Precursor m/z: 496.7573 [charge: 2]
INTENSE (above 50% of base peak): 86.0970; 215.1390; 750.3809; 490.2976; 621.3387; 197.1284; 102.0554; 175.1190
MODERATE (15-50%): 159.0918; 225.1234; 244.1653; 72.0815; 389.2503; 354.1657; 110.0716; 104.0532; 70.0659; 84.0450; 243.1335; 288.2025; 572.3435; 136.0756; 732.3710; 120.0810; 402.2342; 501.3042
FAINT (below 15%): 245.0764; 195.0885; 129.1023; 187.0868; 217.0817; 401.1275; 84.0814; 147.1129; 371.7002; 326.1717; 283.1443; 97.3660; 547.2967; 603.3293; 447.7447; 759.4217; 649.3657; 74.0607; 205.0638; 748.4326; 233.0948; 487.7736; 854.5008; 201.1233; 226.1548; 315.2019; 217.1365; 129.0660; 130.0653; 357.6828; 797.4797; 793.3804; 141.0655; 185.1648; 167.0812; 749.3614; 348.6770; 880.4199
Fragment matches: 74.0607: imm T, 84.0450: imm E-H2O, 86.0970: imm L/I, 102.0554: a1, 104.0532: imm M, 175.1190: y1, 215.1390: a2, 225.1234: b2-H2O, 233.0948: int(MT), 243.1335: b2, 288.2025: y2, 354.1657: b3-H2O, 389.2503: y3, 490.2976: y4, 603.3293: y5-H2O, 621.3387: y5, 732.3710: y6-H2O, 750.3809: y6
Leading candidate: ELEMTTIR
Assignment confidence: secure, 99%
Modifications: none
Chemical formula: C41H73N11O15S
Monoisotopic mass: 991.5008 Da
Mass error: -0.8 ppm
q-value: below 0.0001
Protein: Uracil phosphoribosyltransferase (upp, A1B467)
Position in protein: 49-56
Neutral mass: 991.500 Da
Stretches of unproven order: E1-L2

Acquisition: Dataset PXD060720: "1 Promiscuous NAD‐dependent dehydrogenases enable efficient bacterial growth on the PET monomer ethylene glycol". Taxon: Paracoccus denitrificans SD1. The study asks which enzymes let Paracoccus denitrificans grow on the PET monomer ethylene glycol. Label-free whole-cell proteomics compared cells grown on ethylene glycol with cells grown on glyoxylate, and also profiled laboratory-evolved strains grown on ethylene glycol. Sample conditions: material: cells. The protease used was trypsin. Which instrument and fragmentation? Orbitrap Exploris 480 and HCD.